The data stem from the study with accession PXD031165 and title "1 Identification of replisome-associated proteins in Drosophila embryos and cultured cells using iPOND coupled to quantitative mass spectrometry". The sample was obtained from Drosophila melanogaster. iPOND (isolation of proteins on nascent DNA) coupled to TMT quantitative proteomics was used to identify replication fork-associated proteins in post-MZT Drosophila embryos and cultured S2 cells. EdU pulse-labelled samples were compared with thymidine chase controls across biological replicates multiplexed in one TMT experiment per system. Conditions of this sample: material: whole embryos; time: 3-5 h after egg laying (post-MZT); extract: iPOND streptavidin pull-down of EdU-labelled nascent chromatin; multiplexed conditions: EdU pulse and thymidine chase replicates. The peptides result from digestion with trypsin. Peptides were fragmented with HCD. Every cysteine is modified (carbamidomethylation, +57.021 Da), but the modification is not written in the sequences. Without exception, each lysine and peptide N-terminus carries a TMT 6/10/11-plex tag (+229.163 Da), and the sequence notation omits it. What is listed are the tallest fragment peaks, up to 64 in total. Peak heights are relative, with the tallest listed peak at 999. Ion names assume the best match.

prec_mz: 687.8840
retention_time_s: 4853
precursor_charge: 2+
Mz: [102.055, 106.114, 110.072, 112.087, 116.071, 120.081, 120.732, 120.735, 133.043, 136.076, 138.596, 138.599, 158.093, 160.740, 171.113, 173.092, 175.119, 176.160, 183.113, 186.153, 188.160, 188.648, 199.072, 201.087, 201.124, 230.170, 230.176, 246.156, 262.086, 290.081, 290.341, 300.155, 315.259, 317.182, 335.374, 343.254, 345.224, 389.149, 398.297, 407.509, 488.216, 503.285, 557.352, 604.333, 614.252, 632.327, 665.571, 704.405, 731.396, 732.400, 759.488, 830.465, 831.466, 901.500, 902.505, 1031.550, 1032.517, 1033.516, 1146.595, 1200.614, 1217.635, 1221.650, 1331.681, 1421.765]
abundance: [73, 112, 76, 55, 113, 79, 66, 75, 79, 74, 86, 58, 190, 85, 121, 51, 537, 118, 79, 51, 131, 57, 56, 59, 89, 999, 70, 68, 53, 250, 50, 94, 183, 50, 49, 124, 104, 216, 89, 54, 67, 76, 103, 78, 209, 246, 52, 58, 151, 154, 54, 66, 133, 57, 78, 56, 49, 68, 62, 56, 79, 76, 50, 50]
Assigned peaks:
m/z 102.055: immonium E
m/z 112.087: immonium R-NH3
m/z 133.043: immonium C(cam)
m/z 158.093: y1-NH3
m/z 175.119: y1
m/z 230.170: tag ion
m/z 246.156: y2
m/z 300.155: internal VAE
m/z 315.259: a1
m/z 343.254: b1
m/z 345.224: y3
m/z 389.149: internal CEV
m/z 488.216: internal CEVV
m/z 503.285: b2
m/z 604.333: a3
m/z 632.327: b3
m/z 731.396: b4
m/z 830.465: b5
m/z 901.500: b6
m/z 1032.517: y9
Assignment: ICEVVAEVAR
Chance of being right: 0.99
Mods: only the fixed ones
Elemental formula: C56[13C]4H104N15[15N]O18S
Calculated monoisotopic mass: 1373.7540 Da
Error: -0.4 ppm
Intensity explained: 49%
Protein match: FI07923p (Karybeta3, Q9VN44)
Residues: 106-115
Taxon: Drosophila melanogaster
Neutral mass: 1373.753 Da
Stretches of unproven order: none